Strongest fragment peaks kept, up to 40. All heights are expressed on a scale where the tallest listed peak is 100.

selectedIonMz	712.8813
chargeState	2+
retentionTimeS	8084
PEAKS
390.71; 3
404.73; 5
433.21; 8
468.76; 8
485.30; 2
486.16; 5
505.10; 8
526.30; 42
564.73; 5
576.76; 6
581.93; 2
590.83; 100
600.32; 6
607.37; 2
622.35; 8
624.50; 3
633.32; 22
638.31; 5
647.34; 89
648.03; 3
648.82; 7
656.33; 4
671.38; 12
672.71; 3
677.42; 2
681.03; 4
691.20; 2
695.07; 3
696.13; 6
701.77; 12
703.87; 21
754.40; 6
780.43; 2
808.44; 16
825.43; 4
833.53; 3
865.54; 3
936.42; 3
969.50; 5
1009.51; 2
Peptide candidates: {"(tmt)-ELQAHGADELL": "99%"}
Theoretical neutral mass: 1423.7510 Da
Bond coverage: 7 of 10
Precursor neutral mass: 1423.748 Da
Peptide ends: one end was not made by the enzyme
Order not shown by the fragments: E1-Q3, A7-D8
Peak labels: 526.30 -> b8(2+), 590.83 -> b9(2+), 600.32 -> b3, 647.34 -> b10(2+), 671.38 -> b4, 703.87 -> parent-H2O(2+), 754.40 -> y7, 780.43 -> a5, 808.44 -> b5, 825.43 -> y8, 865.54 -> b6

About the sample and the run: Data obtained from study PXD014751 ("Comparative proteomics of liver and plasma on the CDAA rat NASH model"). The sample comes from Rattus norvegicus. Conditions of this sample: strain: Han Wistar (RjHan:WI); time: 12 weeks on diet; diet: CDAA and CSAA animals mixed in one TMT plex. Peptides were produced with trypsin as the protease. Mass spectrometer: Orbitrap Fusion Lumos. Fragmentation method: CID. Expect fragment mass errors of up to 0.5 m/z.